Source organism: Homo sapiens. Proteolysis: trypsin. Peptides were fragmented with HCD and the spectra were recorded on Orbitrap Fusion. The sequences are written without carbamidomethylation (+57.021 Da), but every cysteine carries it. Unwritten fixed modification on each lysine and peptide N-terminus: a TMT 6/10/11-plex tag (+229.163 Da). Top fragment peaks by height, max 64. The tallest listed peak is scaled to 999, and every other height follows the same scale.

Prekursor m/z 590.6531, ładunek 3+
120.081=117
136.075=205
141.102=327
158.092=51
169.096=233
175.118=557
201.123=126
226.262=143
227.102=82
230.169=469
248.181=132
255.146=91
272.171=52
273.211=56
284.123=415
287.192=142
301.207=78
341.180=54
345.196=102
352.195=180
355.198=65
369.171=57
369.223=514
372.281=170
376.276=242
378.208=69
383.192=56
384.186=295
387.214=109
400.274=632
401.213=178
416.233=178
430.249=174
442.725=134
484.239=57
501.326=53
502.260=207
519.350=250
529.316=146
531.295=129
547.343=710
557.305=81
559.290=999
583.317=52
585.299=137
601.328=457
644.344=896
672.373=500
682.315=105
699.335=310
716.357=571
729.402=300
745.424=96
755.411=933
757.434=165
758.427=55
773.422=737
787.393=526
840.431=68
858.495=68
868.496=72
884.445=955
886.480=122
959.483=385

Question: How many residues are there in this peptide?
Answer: Number of residues: 14.

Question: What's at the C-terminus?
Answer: Arginine, i.e. R.

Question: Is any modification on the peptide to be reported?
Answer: No modifications to list.

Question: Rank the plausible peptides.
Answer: AEEITIPADVTPER, confident

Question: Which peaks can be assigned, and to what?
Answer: 559.290 [b3], 884.445 [y8], 755.411 [b5-H2O], 773.422 [b5], 716.357 [y6], 175.118 [y1], 787.393 [y7], 672.373 [b4], 230.169 [cleaved tag], 601.328 [y5], 284.123 [internal PAD], 141.102 [internal PA-CO], 384.186 [y3-NH3], 169.096 [internal PA], 502.260 [y4], 401.213 [y3], 430.249 [b2], 442.725 [y8++], 531.295 [a3], 201.123 [internal VT], 745.424 [a5], 227.102 [internal PE], 301.207 [b1], 868.496 [b6-H2O], 484.239 [internal PADVT], 383.192 [internal PADV], 273.211 [a1], 583.317 [y5-H2O], 158.092 [y1-NH3]